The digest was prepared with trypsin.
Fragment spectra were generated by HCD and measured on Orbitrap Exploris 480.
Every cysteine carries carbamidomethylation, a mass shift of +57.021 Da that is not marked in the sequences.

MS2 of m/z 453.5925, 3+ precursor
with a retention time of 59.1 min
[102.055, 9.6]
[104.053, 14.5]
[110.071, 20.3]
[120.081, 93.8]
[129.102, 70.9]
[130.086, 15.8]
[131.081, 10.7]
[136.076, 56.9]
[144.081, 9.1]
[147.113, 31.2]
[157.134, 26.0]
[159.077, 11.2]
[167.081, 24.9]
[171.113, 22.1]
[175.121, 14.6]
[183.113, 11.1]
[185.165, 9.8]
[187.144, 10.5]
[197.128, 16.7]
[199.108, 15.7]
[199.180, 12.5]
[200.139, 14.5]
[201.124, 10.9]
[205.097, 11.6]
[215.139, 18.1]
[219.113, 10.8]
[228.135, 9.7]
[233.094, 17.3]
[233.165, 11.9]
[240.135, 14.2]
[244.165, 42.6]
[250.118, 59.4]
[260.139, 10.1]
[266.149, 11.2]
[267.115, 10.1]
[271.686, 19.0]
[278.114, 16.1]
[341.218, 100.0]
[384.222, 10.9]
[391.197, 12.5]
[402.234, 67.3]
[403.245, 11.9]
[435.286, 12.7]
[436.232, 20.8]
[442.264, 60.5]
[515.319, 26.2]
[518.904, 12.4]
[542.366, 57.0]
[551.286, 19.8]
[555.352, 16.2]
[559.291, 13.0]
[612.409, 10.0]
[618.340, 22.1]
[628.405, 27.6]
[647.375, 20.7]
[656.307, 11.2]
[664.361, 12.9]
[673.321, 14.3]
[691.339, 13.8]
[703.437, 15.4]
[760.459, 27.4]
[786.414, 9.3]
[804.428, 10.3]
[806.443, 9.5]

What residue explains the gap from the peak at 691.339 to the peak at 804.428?
The separation is 113.089, consistent with leucine or isoleucine (L/I) at residue mass 113.084.

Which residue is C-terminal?
That is lysine (K).

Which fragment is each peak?
y1 +K 147.113; y2 +P 244.165; y3 +P 341.218; y3(2+) 171.113; y4 +T 442.264; y5 +L 555.352; b6 691.339; b7 +L 804.428; y1-H2O 129.102; y1-NH3 130.086; b2-H2O 240.135; b5-H2O 559.291; b6-H2O 673.321; b7-H2O 786.414; a1 102.055; internal GVNL 384.222; Imm-Y 136.076

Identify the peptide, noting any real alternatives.
  EKYGVNLLTPPK (99%)
Likely also present: NYLIPTGK, 2+, precursor 453.26. Ions: b2 278.114; b3 391.197; y4 402.234; y5 515.319; y6 628.405